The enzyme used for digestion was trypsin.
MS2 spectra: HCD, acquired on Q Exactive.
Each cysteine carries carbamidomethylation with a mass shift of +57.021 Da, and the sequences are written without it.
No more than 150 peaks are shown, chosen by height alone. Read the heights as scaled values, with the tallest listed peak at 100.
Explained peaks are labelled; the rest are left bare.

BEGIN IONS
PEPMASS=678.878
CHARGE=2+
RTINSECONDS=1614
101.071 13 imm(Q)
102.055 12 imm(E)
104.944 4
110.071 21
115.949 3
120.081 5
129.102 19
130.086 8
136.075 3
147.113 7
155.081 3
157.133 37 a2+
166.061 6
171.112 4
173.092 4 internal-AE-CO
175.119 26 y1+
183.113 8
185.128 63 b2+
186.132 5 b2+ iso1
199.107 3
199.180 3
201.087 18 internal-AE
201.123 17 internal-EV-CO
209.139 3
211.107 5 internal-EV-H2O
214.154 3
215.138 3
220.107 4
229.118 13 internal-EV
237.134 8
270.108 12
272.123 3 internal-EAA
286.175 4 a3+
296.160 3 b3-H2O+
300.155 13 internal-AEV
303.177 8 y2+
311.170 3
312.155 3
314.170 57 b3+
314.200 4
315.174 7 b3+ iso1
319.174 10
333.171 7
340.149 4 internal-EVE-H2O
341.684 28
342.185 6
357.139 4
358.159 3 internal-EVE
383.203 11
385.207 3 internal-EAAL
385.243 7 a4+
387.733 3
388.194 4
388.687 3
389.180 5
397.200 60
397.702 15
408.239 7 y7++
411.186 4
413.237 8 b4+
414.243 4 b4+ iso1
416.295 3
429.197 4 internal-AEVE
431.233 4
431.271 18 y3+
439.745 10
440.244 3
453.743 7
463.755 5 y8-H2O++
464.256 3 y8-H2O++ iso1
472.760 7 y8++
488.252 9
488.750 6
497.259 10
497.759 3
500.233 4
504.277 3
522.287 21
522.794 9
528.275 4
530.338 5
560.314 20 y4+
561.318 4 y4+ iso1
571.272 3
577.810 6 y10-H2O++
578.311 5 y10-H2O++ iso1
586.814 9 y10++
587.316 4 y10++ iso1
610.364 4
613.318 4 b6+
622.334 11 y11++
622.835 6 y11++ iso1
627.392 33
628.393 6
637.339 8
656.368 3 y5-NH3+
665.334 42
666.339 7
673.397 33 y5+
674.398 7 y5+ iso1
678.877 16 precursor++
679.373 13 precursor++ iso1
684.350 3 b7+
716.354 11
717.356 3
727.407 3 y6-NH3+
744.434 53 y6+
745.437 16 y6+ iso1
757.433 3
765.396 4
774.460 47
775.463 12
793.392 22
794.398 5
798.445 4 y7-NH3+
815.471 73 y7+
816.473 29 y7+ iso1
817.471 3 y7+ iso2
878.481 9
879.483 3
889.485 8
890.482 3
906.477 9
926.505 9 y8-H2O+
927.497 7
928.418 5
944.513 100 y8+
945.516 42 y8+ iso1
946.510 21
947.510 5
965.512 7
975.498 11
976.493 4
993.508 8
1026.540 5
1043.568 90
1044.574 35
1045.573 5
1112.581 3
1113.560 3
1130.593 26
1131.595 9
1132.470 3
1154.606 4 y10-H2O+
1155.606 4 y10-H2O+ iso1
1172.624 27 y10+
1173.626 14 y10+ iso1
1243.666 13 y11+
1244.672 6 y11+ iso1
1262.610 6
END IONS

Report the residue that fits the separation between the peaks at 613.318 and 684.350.
Delta = 71.032; match: alanine (A) (residue mass 71.037).

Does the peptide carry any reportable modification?
None to report.

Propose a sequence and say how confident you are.
LAEVEAALEKQR, 0.99

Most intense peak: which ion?
It is y8+ at m/z 944.513: the last 8 residues (EAALEKQR), charge 1+.

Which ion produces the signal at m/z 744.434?
The peak at m/z 744.434 is y6+: the last 6 residues (ALEKQR), charge 1+.